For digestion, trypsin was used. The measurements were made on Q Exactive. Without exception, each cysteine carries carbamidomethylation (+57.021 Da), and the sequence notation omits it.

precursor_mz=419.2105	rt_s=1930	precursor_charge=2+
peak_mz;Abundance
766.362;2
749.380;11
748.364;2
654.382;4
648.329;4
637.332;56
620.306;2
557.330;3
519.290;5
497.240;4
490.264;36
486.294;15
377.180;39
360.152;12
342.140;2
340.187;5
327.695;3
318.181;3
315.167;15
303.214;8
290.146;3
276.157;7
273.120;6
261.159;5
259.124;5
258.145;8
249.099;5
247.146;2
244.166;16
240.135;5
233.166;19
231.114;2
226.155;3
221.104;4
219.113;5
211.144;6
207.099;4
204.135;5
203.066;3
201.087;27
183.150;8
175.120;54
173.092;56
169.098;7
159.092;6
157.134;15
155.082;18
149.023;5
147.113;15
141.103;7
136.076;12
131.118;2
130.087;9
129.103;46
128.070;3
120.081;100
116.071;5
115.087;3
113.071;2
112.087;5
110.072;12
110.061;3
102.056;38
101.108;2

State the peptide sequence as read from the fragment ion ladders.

The neutral mass of the precursor (m/z 419.2105, 2+) is 836.406 Da.

Beginning at water plus a proton (19.018), read the y ions from the C-terminus:
y1 175.120: +156.102 = R
y2 290.146: +115.026 = D
y3 377.180: +87.034 = S
y4 490.264: +113.084 = L/I
y5 637.332: +147.068 = F
Delta mass, final y ion to intact peptide (MH+): 200.08 = a gap that may be A + E (this step gives no order)

Combined: [gap 200.08]FLSDR. These steps give only the mass of each gap. I and L are not distinguished.

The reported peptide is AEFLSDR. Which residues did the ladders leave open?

Gap 200.08 -> AE (200.080)
Whole peptide: calculated 836.403 Da, measured 836.406.

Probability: 0.99
Interpreted peaks: 102.056 = imm. E, 112.087 = imm. R-NH3, 120.081 = imm. F, 173.092 = a2, 175.120 = y1, 201.087 = b2, 203.066 = SD internal, 233.166 = FL-CO internal, 261.159 = FL internal, 273.120 = y2-NH3, 290.146 = y2, 360.152 = y3-NH3, 377.180 = y3, 490.264 = y4, 620.306 = y5-NH3, 637.332 = y5, 748.364 = y6-H2O